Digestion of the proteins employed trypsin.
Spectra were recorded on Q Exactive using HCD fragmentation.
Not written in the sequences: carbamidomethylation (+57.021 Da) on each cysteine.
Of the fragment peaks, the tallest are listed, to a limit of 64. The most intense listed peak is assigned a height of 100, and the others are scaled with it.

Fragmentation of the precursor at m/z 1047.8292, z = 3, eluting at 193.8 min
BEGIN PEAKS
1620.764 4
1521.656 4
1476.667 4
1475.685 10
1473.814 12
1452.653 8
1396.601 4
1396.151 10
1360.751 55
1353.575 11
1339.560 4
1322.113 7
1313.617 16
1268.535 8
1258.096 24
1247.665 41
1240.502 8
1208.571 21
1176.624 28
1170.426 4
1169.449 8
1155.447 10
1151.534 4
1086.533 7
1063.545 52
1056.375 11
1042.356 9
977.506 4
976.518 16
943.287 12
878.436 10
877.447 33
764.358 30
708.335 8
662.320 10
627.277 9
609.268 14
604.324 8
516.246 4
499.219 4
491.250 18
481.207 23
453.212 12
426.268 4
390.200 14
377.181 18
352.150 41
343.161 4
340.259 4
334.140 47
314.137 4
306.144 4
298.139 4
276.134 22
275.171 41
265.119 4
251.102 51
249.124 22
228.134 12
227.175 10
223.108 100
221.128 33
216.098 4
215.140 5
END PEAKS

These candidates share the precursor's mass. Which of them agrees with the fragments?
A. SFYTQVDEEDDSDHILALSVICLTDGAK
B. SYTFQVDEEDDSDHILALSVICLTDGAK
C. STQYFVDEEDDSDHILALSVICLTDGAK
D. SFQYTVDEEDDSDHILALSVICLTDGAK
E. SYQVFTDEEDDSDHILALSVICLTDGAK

B, which is SYTFQVDEEDDSDHILALSVICLTDGAK.

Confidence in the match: 0.99
Annotated peaks: 215.140 (int(LT)), 221.128 (int(TF-CO)), 223.108 (a2+), 227.175 (int(IL)), 228.134 (int(QV)), 249.124 (int(TF)), 251.102 (b2+), 265.119 (int(YT)), 275.171 (y3+), 276.134 (int(FQ)), 334.140 (b3-H2O+), 343.161 (int(QVD)), 352.150 (b3+), 377.181 (int(TFQ)), 390.200 (y4+), 453.212 (int(SDHI)), 481.207 (b4-H2O+), 491.250 (y5+), 499.219 (b4+), 604.324 (y6+), 609.268 (b5-H2O+), 627.277 (b5+), 708.335 (b6-H2O+), 764.358 (y7+), 877.447 (y8+), 976.518 (y9+), 1063.545 (y10+), 1086.533 (y20++), 1176.624 (y11+), 1208.571 (y22++), 1247.665 (y12+), 1258.096 (y23++), 1313.617 (y24-NH3++), 1322.113 (y24++), 1360.751 (y13+), 1473.814 (y14+)